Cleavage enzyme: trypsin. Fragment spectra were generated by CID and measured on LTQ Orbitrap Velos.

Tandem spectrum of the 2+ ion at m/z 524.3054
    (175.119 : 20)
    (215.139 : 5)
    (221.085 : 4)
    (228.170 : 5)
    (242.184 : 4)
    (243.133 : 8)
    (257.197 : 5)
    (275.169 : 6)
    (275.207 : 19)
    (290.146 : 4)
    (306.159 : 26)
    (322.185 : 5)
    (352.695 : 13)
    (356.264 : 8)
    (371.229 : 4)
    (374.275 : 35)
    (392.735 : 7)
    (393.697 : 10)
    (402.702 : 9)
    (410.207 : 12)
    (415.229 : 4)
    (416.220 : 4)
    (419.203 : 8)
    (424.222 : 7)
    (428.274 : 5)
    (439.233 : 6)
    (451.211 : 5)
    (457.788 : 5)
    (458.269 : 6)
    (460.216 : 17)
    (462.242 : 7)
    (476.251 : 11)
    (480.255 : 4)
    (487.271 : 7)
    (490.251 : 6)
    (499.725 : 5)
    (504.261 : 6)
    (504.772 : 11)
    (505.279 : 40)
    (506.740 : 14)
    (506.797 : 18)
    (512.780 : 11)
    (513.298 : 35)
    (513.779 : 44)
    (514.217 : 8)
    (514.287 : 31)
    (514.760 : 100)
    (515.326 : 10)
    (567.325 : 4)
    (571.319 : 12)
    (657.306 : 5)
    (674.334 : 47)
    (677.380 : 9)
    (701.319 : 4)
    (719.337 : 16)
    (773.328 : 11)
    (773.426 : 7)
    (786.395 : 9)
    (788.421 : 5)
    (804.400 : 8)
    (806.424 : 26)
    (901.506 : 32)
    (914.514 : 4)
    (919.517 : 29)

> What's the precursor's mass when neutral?
Multiplying (m/z − 1.00728) by 2 gives a neutral mass of 1046.596 Da.

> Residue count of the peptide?
It contains 9 residues.

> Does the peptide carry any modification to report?
The answer is no.

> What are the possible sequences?
KIETSDVKK [98%]

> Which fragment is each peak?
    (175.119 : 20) [?]
    (215.139 : 5) [?]
    (221.085 : 4) [?]
    (228.170 : 5) [?]
    (242.184 : 4) [b2]
    (243.133 : 8) [?]
    (257.197 : 5) [y2-H2O]
    (275.169 : 6) [?]
    (275.207 : 19) [y2]
    (290.146 : 4) [?]
    (306.159 : 26) [?]
    (322.185 : 5) [?]
    (352.695 : 13) [?]
    (356.264 : 8) [y3-H2O]
    (371.229 : 4) [b3]
    (374.275 : 35) [y3]
    (392.735 : 7) [?]
    (393.697 : 10) [?]
    (402.702 : 9) [?]
    (410.207 : 12) [?]
    (415.229 : 4) [?]
    (416.220 : 4) [?]
    (419.203 : 8) [?]
    (424.222 : 7) [?]
    (428.274 : 5) [?]
    (439.233 : 6) [?]
    (451.211 : 5) [?]
    (457.788 : 5) [?]
    (458.269 : 6) [?]
    (460.216 : 17) [?]
    (462.242 : 7) [?]
    (476.251 : 11) [?]
    (480.255 : 4) [?]
    (487.271 : 7) [?]
    (490.251 : 6) [?]
    (499.725 : 5) [?]
    (504.261 : 6) [?]
    (504.772 : 11) [?]
    (505.279 : 40) [?]
    (506.740 : 14) [?]
    (506.797 : 18) [?]
    (512.780 : 11) [?]
    (513.298 : 35) [?]
    (513.779 : 44) [?]
    (514.217 : 8) [?]
    (514.287 : 31) [?]
    (514.760 : 100) [?]
    (515.326 : 10) [?]
    (567.325 : 4) [?]
    (571.319 : 12) [?]
    (657.306 : 5) [b6-NH3]
    (674.334 : 47) [b6]
    (677.380 : 9) [y6]
    (701.319 : 4) [?]
    (719.337 : 16) [?]
    (773.328 : 11) [?]
    (773.426 : 7) [?]
    (786.395 : 9) [?]
    (788.421 : 5) [?]
    (804.400 : 8) [?]
    (806.424 : 26) [y7]
    (901.506 : 32) [?]
    (914.514 : 4) [?]
    (919.517 : 29) [?]